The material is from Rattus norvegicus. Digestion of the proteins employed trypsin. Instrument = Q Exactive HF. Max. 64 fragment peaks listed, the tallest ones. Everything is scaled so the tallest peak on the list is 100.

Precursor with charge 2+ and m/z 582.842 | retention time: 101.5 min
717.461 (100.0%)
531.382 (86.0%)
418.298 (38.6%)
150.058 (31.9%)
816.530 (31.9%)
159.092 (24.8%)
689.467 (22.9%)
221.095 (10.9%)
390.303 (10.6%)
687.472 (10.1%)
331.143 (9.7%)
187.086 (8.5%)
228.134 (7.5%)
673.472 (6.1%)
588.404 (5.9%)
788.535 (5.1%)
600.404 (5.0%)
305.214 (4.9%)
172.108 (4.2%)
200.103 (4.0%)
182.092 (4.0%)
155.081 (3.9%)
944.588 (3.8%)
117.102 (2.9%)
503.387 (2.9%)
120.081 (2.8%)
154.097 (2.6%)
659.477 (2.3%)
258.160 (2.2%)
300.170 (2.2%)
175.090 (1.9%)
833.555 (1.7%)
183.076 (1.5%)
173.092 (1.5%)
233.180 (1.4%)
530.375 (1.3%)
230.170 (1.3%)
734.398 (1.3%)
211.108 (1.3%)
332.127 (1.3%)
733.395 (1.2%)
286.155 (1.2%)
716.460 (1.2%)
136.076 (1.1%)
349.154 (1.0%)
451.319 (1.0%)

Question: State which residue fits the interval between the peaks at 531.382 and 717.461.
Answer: The interval measures 186.079 and matches tryptophan (W), residue mass 186.079.

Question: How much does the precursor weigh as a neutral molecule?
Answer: 1163.669 Da, i.e. (m/z − 1.00728) × 2.

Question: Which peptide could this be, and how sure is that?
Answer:
* (+304.21)-ILWVQAM [almost certain, 99%]

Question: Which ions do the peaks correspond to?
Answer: 150.058 y1; 159.092 imm. W; 172.108 internal-QA-CO; 200.103 internal-QA; 221.095 y2; 228.134 internal-VQ; 258.160 internal-WV-CO; 286.155 internal-WV; 300.170 internal-LW; 305.214 intact tag; 331.143 y3-H2O; 332.127 y3-NH3; 349.154 y3; 390.303 a1; 418.298 b1; 503.387 a2; 531.382 b2; 689.467 a3; 717.461 b3; 788.535 a4; 816.530 b4; 944.588 b5

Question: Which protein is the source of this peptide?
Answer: Calcium-dependent secretion activator 1 (Cadps, Q62717), residues 611 to 617 (not unique: other genes encoding it, 2).